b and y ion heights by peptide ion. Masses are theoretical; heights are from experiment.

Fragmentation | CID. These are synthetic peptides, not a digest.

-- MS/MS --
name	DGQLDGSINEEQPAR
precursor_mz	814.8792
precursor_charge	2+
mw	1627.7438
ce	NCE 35
ProductMz  Int.  label
301.114  13  b3
343.209  82  y3
414.198  14  b4
471.267  40  y4
522.259  1  y9^2
529.225  26  b5
550.770  2  y10^2
586.247  6  b6
600.310  33  y5
608.284  3  y11^2
664.826  10  y12^2
673.279  11  b7
728.855  8  y13^2
729.353  35  y6
757.366  43  y14^2
786.363  22  b8
843.396  100  y7
900.406  7  b9
956.480  44  y8
1029.448  15  b10
1043.512  24  y9
1100.533  98  y10
1158.491  22  b11
1215.560  66  y11
1286.550  58  b12
1328.644  22  y12
1454.639  10  b14

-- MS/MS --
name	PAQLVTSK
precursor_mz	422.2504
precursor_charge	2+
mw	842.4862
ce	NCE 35
ProductMz  Int.  label
147.113  15  y1
169.097  24  b2
234.145  8  y2
274.176  5  y5^2
297.156  29  b3
335.193  26  y3
338.205  3  y6^2
410.240  16  b4
434.261  19  y4
509.308  24  b5
547.345  44  y5
610.356  4  b6
675.404  100  y6
697.388  19  b7
746.441  43  y7

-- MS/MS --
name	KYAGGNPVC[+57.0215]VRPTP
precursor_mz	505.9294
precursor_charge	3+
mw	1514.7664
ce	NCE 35
ProductMz  Int.  label
239.126  1  b5^2
314.171  3  y3
344.674  30  b7^2
365.189  15  y6^2
394.208  66  b8^2
414.723  1  y7^2
420.224  2  b4
463.250  9  y8^2
470.272  18  y4
474.224  24  b9^2
477.246  3  b5
520.271  2  y9^2
523.758  6  b10^2
569.341  15  y5
577.293  2  y11^2
591.289  16  b6
601.809  10  b11^2
612.811  2  y12^2
650.335  2  b12^2
688.341  2  b7
694.343  8  y13^2
700.859  39  b13^2
729.371  100  y6
787.410  8  b8
828.440  1  y7

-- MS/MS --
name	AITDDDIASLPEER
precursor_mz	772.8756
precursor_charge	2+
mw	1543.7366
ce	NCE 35
ProductMz  Int.  label
304.162  5  y2
516.230  2  b5
530.257  100  y4
631.257  7  b6
643.341  19  y5
680.815  10  y12^2
730.373  33  y6
737.357  2  y13^2
744.341  20  b7
801.410  38  y7
815.378  13  b8
902.410  13  b9
914.494  5  y8
1015.494  30  b10
1029.521  5  y9
1144.548  2  y10
1259.575  2  y11
1360.623  3  y12

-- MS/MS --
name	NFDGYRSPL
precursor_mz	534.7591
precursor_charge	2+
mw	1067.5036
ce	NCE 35
ProductMz  Int.  label
229.155  11  y2
262.119  37  b2
316.187  10  y3
346.690  2  y6^2
377.146  11  b3
404.203  2  y7^2
420.685  2  b7^2
434.167  6  b4
469.212  9  b8^2
472.288  24  y4
477.738  17  y8^2
597.230  8  b5
635.351  10  y5
692.373  37  y6
753.331  14  b6
807.400  100  y7
840.363  16  b7

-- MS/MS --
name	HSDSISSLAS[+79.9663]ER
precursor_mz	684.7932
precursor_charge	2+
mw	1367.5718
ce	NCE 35
ProductMz  Int.  label
225.098  5  b2
304.162  6  y2
314.140  2  b6^2
340.125  4  b3
357.656  2  b7^2
371.660  2  y6^2
414.198  2  b8^2
415.176  1  y7^2
427.157  2  b4
471.160  3  y3
471.718  2  y8^2
515.234  4  y9^2
533.216  2  b10^2
540.241  6  b5
542.197  3  y4
572.748  4  y10^2
597.737  3  b11^2
616.264  2  y11^2
627.273  100  b6
655.281  12  y5
714.305  3  b7
742.313  4  y6
827.389  3  b8
829.345  8  y7
898.427  3  b9
942.429  1  y8
1029.461  4  y9
1144.488  5  y10
1194.467  2  b11
1231.520  3  y11

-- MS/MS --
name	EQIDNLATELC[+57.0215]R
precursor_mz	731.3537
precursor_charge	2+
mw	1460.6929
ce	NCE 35
ProductMz  Int.  label
258.108  3  b2
335.150  21  y2
371.193  2  b3
448.234  34  y3
486.219  3  b4
577.276  39  y4
600.262  5  b5
602.803  11  y10^2
666.832  4  y11^2
678.324  80  y5
713.346  93  b6
749.361  100  y6
784.384  8  b7
862.445  21  y7
885.431  5  b8
976.488  18  y8
1014.474  5  b9
1091.515  33  y9
1127.558  6  b10
1204.599  21  y10
1287.589  4  b11

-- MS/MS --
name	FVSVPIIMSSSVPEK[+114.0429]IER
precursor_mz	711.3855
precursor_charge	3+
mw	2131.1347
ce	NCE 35
ProductMz  Int.  label
247.144  17  b2
334.176  4  b3
417.246  2  y3
433.245  4  b4
443.243  7  y6^2
492.777  2  y7^2
579.809  1  y9^2
623.325  5  y10^2
659.383  1  y4
688.846  2  y11^2
745.388  2  y12^2
788.426  1  y5
801.930  2  y13^2
850.456  100  y14^2
885.479  27  y6
887.506  2  b8
899.990  11  y15^2
943.506  91  y16^2
984.547  4  y7
993.040  3  y17^2
1071.579  2  y8
1158.611  1  y9
1245.643  1  y10